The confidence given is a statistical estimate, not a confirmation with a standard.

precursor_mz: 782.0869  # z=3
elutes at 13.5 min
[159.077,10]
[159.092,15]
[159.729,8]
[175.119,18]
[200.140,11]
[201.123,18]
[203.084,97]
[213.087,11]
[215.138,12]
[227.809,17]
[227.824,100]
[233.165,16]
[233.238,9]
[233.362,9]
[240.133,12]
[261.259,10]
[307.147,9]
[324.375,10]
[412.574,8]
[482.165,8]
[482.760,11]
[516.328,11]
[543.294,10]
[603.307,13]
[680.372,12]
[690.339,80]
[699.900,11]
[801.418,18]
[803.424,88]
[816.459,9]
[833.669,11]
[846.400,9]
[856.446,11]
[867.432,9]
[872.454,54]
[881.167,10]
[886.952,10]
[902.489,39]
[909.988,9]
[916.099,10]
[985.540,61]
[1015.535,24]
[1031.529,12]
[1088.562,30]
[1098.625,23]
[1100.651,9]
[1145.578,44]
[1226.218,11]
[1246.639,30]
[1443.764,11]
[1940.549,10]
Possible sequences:
  KAMLEDIAILTGGEVISEELGR (confidence 99%)
Modifications: none
Theoretical neutral mass: 2343.2356 Da
Precursor error: +1.4 ppm
Explained intensity: 61%
Protein match: Chaperonin GroEL (groEL, O69289)
Protein positions: 285-306
Species: Campylobacter jejuni
Peak assignments: {"203.084": "internal AM", "803.424": "y7", "690.339": "y6", "985.540": "b9", "872.454": "b8", "1145.578": "y11", "902.489": "y8", "1246.639": "y12", "1088.562": "y10", "1098.625": "b10", "201.123": "internal IS", "175.119": "y1", "801.418": "b7", "603.307": "y5", "1031.529": "y9", "680.372": "y13²⁺", "215.138": "internal LT", "200.140": "b2", "159.077": "internal TG"}

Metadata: Digested with trypsin. The instrument in this experiment was Orbitrap Exploris 240.